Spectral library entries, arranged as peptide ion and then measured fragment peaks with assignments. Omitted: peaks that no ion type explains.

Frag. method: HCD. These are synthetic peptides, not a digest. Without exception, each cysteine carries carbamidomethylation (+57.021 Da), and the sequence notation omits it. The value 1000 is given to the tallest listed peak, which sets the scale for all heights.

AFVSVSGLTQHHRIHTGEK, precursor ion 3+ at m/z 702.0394
101.071 = 97 [imm Q], 102.055 = 184 [imm E], 110.071 = 448 [imm H], 120.081 = 736 [imm F], 129.102 = 1000 [y1-H2O+], 130.086 = 206 [y1-NH3+], 147.113 = 308 [y1+], 191.118 = 510 [a2+], 219.112 = 394 [b2+], 258.146 = 95 [y2-H2O+],
333.176 = 102 [y3+], 434.227 = 199 [y4+], 672.358 = 98 [y11++], 684.358 = 168 [y6+], 800.923 = 181 [y14++], 885.464 = 89 [y16-NH3++], 893.971 = 147 [y16++], 977.529 = 100 [y8+]
How sure: confident